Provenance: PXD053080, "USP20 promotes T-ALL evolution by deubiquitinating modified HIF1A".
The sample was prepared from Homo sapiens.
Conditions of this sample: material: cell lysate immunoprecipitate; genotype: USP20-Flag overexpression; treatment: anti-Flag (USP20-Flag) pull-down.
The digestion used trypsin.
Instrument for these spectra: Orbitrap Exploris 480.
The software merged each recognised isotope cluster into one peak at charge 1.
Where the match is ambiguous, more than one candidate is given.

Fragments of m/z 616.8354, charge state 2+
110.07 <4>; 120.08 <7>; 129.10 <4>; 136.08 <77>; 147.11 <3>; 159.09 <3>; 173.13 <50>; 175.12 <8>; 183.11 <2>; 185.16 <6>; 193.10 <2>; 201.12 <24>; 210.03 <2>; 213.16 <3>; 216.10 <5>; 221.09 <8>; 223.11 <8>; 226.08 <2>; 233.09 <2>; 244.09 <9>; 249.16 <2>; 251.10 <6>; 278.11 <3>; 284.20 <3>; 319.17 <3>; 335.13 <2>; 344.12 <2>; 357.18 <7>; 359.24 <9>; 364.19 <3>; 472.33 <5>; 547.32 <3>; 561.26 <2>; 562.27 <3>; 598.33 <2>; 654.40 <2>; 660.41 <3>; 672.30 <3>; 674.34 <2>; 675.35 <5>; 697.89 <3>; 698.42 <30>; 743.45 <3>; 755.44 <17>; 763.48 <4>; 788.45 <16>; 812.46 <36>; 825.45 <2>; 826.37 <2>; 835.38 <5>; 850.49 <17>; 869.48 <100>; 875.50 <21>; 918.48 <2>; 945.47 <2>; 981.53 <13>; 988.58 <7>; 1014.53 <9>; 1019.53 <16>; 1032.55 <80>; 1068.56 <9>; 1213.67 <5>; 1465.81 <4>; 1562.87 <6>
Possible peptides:
- SLYGGGPEIAIR (secure)
PTMs: none; Molecular formula: C55H89N15O17; Monoisotopic mass: 1231.6561 Da; Protein match: Ubiquitin carboxyl-terminal hydrolase 20 (USP20, Q9Y2K6); Organism: Homo sapiens; Peptide ends: one end was not made by the enzyme
Peak labels: 175.12 -> y1; 359.24 -> y3; 472.33 -> y4; 698.42 -> y6; 755.44 -> y7; 812.46 -> y8; 869.48 -> y9; 1032.55 -> y10; 201.12 -> b2; 364.19 -> b3; 945.47 -> b10; 1014.53 -> y10-18; 183.11 -> b2-18; 173.13 -> a2; 193.10 -> int(YG-28); 221.09 -> int(YG); 278.11 -> int(YGG); 335.13 -> int(YGGG); 136.08 -> Y immonium